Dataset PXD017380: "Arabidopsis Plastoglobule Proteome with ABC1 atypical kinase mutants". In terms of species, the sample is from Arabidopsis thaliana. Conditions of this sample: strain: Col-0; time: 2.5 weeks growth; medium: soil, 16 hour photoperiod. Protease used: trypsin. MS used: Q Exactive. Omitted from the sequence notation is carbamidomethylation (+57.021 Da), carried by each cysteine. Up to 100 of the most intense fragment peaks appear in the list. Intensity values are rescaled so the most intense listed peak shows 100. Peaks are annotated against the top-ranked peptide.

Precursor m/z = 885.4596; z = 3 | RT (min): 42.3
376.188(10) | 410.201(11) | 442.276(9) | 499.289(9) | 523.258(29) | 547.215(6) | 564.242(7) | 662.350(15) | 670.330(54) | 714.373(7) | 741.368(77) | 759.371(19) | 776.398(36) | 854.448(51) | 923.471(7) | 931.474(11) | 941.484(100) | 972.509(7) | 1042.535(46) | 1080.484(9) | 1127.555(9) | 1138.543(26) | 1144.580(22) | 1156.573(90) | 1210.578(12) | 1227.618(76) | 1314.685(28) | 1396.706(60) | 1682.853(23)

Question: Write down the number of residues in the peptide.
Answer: 25 residues in total.

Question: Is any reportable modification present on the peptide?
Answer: Yes. Present: deamidation on N10.

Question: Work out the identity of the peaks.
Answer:
y3 376.188
y4 523.258
y5 670.330
y6 741.368
y7 854.448
y8 941.484
y9 1042.535
y10 1156.573
y11 1227.618
y16 1682.853
b5 499.289
b6 662.350
b7 776.398
b9 972.509
b11 1144.580
b13 1314.685
y8-H2O 923.471
y10-H2O 1138.543
y11-NH3 1210.578
y18-NH3++ 931.474
b7-NH3 759.371
b11-NH3 1127.555

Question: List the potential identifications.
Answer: VLTGQYNPVN(deam)GIGLANTSLAFFSNR
Confidence: probable

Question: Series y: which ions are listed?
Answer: y3, y4, y5, y6, y7, y8, y9, y10, y11 and y16.

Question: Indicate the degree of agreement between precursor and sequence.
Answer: Theoretical m/z 885.4573; mass error +2.6 ppm.

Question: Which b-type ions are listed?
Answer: b5, b6, b7, b9, b11 and b13.

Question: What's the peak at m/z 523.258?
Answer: m/z 523.258, ion y4, the last 4 residues (FSNR), charge 1+.